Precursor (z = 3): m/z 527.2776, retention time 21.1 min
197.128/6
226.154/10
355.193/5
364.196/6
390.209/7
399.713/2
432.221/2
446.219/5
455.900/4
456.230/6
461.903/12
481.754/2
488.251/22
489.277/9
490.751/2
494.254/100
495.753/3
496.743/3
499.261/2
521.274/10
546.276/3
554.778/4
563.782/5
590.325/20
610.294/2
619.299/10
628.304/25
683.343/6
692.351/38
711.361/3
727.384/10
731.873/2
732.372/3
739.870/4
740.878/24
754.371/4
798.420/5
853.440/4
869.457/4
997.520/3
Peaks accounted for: b2+ 197.128, int(PK) 226.154, y6-H2O++ 355.193, y6++ 364.196, y3+ 390.209, y7++ 399.713, y12+++ 461.903, y4+ 489.277, y9-NH3++ 490.751, y13+++ 494.254, b9++ 495.753, y9++ 499.261, p-H2O+++ 521.274, b10++ 546.276, y10-H2O++ 554.778, y10++ 563.782, y5+ 590.325, y11-H2O++ 619.299, y11++ 628.304, y12-H2O++ 683.343, y12++ 692.351, b6+ 711.361, y6+ 727.384, y13-H2O++ 731.873, y13-H2O++ isotope 732.372, y13++ 740.878, y7+ 798.420, b8+ 853.440, y8+ 869.457, y9+ 997.520
Best hit: VPKEEQAAHTVSQR 99%
PTMs: none | Molecular formula: C66H110N22O23 | Theoretical neutral mass: 1578.8114 Da | Share of listed intensity explained: 86% | Bond coverage: 11 of 13 | Protein match: Uncharacterized protein (CTHT_0002640, G0RZE1) | Taxon: Chaetomium thermophilum | Neutral mass: 1578.811 Da | Termini: one end was not made by the enzyme | Order not shown by the fragments: S12-R14

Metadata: organism=Thermochaetoides thermophila. Sample details: material: purified mitochondrial complex I. The digest was prepared with trypsin. Instrument: Orbitrap Fusion Lumos, HCD.